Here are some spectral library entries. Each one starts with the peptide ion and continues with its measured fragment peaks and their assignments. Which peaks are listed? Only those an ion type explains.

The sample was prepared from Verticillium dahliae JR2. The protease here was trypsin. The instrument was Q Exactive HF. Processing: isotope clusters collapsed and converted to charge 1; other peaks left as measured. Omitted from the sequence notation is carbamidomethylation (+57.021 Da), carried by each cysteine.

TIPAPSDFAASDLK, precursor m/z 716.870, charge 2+
(1050.511 100) y10 / (187.144 58) a2 / (141.102 45) internal-PA-28 / (169.097 31) internal-PA
(1218.598 30) y12 / (953.455 26) y9 / (215.139 17) b2 / (260.197 16) y2
(751.394 15) y7 / (300.119 12) internal-PSD / (866.425 12) y8 / (1121.536 10) y11
(604.328 5) y6 / (147.113 5) y1 / (533.294 4) y5 / (129.103 4) y1-18
(185.092 4) internal-PS / (462.257 4) y4 / (157.098 4) internal-PS-28 / (282.109 2) internal-PSD-18
(197.127 2) b2-18
Match confidence: very high

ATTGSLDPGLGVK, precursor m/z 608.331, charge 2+
(570.362 100) y6 / (942.528 16) y10 / (685.390 15) y7 / (86.097 14) immonium L/I
(145.097 13) a2 / (147.113 10) y1 / (159.077 10) internal-TG / (173.092 9) b2
(129.102 9) y1-18 / (885.515 9) y9 / (84.081 8) immonium K-17 / (303.203 8) y3
(256.130 8) b3-18 / (130.086 7) y1-17 / (155.082 7) b2-18 / (424.256 6) internal-PGLGV
(1043.570 6) y11 / (246.109 6) internal-TGS / (798.473 6) y8 / (131.082 5) internal-TG-28
(203.102 4) internal-TT / (201.124 4) internal-SL
Match confidence: very high

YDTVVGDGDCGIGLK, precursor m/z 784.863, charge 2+
(991.453 100) y10 / (1090.522 72) y11 / (362.135 57) b3-18 / (380.145 45) b3
(136.076 43) immonium Y / (279.098 42) b2 / (129.103 36) y1-18 / (819.404 25) y8
(173.129 21) internal-TV-28 / (647.357 20) y6 / (934.434 18) y9 / (317.219 18) y3
(461.205 18) b4-18 / (201.124 18) internal-TV / (217.082 16) internal-DT / (1189.583 14) y12
(251.102 13) a2 / (973.443 11) y10-18 / (147.113 11) y1 / (451.217 11) a4
(260.196 9) y2 / (487.323 9) y5 / (130.086 9) y1-17 / (479.214 8) b4
(183.112 8) internal-TV-18
Match confidence: high